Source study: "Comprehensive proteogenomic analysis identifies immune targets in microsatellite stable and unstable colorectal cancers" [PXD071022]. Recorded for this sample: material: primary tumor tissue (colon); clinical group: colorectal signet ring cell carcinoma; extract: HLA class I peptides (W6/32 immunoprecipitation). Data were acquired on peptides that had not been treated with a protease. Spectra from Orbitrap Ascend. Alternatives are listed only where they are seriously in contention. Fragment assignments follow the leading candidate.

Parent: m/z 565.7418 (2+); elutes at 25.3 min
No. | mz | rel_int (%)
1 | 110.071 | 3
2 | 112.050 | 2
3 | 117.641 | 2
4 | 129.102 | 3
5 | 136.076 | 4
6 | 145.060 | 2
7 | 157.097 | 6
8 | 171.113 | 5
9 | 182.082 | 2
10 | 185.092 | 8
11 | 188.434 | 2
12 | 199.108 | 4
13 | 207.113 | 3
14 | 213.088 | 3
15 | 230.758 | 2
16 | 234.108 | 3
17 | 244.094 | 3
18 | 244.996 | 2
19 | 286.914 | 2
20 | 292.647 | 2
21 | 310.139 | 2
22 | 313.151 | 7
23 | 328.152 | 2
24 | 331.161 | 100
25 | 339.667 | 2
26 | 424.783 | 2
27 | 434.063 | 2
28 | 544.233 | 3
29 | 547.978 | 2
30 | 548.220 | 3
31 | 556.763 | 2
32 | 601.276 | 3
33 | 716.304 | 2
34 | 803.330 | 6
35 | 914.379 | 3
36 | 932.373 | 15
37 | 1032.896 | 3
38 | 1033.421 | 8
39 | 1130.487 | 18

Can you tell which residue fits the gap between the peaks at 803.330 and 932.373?
The distance between the peaks is 129.043, which fits the residue mass of glutamate (E), 129.043.

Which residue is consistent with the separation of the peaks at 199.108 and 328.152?
It works out to 129.044, which fits glutamate (E) (residue mass 129.043).

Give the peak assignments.
932.373 y8
1033.421 y9
803.330 y7
171.113 a2
199.108 b2
136.076 immonium Y
914.379 y8-H2O
601.276 y5
110.071 immonium H
716.304 y6
328.152 b3
310.139 b3-H2O
182.082 y1

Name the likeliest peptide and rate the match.
PTESDAPNHY - firm

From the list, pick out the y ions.
y1, y5, y6, y7, y8 and y9.

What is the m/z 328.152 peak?
Ion b3 is the peak at m/z 328.152: the first 3 residues (PTE), charge 1+.

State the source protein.
Protein spire homolog 1 (SPIRE1, Q08AE8), residues 208 to 217.

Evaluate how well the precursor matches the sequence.
Calculated m/z 565.7411 implies an error of +1.3 ppm.